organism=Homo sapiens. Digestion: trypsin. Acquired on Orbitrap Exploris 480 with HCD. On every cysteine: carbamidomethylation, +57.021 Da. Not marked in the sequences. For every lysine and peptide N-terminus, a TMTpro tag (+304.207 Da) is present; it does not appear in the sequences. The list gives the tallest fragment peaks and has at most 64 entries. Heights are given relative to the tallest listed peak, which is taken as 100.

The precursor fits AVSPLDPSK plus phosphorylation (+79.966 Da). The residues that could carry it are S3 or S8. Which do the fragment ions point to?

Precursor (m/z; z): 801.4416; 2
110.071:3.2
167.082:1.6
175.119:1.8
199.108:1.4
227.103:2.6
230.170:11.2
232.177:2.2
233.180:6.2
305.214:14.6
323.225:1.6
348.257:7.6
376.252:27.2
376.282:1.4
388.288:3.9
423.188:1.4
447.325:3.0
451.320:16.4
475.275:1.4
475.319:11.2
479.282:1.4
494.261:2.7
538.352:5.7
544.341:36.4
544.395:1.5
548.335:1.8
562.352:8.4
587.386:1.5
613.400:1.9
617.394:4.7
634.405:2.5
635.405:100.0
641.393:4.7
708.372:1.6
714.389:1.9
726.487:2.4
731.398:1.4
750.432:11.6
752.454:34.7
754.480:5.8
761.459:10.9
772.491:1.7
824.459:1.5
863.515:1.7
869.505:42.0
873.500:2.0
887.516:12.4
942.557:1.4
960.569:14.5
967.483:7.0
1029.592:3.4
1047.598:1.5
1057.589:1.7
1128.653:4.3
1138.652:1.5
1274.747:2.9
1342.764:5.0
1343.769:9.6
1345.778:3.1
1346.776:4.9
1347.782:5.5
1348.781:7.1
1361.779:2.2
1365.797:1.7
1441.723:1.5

With the modification on S3 there is a fit to y3 at 635.405, y4 at 750.432 and y6 at 960.569; with it on S8 there is not. site: S3 | peptide: AVS(+79.97)PLDPSK.

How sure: almost certain
Fragment matches: 305.214 -> intact tag | 348.257 -> a1 | 376.252 -> b1 | 447.325 -> a2 | 451.320 -> y1 | 475.319 -> b2 | 538.352 -> y2 | 544.341 -> b3-98 | 617.394 -> y3-18 | 635.405 -> y3 | 641.393 -> b4-98 | 750.432 -> y4 | 752.454 -> precursor-98(2+) | 754.480 -> b5-98 | 863.515 -> y5 | 869.505 -> b6-98 | 942.557 -> y6-18 | 960.569 -> y6 | 967.483 -> b6 | 1029.592 -> y7-98 | 1128.653 -> y8-98